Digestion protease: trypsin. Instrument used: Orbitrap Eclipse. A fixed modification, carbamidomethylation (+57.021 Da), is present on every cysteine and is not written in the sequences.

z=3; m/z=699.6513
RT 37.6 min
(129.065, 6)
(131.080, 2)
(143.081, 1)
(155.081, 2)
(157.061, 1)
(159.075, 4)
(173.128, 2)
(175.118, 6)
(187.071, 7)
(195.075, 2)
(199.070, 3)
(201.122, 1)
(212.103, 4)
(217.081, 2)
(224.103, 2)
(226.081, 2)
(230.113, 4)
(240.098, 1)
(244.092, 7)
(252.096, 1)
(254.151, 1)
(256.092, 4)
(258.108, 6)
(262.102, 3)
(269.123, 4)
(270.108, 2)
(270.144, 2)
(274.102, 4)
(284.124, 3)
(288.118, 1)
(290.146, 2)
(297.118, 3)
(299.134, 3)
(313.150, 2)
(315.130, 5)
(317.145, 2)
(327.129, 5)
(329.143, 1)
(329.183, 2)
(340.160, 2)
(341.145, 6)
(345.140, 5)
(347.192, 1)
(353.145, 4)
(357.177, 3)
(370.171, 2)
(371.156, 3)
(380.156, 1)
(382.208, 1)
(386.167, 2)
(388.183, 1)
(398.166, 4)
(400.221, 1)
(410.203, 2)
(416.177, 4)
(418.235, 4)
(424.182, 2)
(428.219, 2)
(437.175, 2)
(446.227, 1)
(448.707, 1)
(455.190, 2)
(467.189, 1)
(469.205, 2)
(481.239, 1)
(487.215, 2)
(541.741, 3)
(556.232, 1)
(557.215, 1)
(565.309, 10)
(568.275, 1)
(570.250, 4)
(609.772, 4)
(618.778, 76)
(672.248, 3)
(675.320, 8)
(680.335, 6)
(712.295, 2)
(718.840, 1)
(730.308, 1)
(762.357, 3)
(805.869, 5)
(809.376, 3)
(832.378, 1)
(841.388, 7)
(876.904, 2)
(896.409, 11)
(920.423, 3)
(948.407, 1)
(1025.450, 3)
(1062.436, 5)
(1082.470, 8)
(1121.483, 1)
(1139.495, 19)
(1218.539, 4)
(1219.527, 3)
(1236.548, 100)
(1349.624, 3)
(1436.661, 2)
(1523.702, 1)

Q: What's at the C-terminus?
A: It is arginine (R).

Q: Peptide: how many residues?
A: Residue count: 21.

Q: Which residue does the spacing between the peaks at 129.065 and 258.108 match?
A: With a residue mass of 129.043, glutamate (E) matches the gap of 129.043.

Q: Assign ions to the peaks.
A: y1 +R 175.118, y2 +D 290.146, y3 +K 418.235, y4 +F 565.309, y5 +D 680.335, y6 +E 809.376, y7 +S 896.409, y7++ 448.707, y8 +E 1025.450, y9 +G 1082.470, y9++ 541.741, y10 +G 1139.495, y10++ 570.250, y11 +P 1236.548, y11++ 618.778, y12 +L 1349.624, y12++ 675.320, y13 +S 1436.661, y13++ 718.840, y14 +S 1523.702, y14++ 762.357, y15++ +S 805.869, y16++ +A 841.388, y17++ +A 876.904, y18++ +S 920.423, b2 +AG 129.065, b3 +E 258.108, b4 +S 345.140, b5 +A 416.177, b6 +A 487.215, y10-H2O 1121.483, y11-H2O 1218.539, y11-NH3 1219.527, y11-H2O++ 609.772, y16-H2O++ 832.378, b3-H2O 240.098, b4-H2O 327.129, b5-H2O 398.166, b6-H2O 469.205, b7-H2O 556.232, b9-H2O 730.308, a3 230.113, a4 317.145, a5 388.183, int. SA-CO 131.080, int. AA 143.081, int. PG 155.081, int. SA 159.075, int. SL-CO 173.128, int. GE 187.071, int. ES-H2O 199.070, int. SL 201.122, int. PGG 212.103, int. ES 217.081, int. GGE-H2O 226.081, int. GGE 244.092, int. GES-H2O 256.092, int. SSS 262.102, int. ESA-H2O 270.108, int. GES 274.102, int. ESA 288.118, int. PGGE 341.145, int. PGGESE 557.215

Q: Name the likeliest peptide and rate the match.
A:
1) AGESAASSSLPGGESEDFKDR	0.99

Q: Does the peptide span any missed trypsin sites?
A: The chain stayed uncut after K19, which makes 1.

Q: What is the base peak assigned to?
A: m/z 1236.548 is due to y11, that is, the last 11 residues (PGGESEDFKDR), charge 1+.

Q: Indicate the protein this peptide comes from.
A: Microtubule-binding protein (TGME49_249990, A0A125YQ73), residues 105 to 125.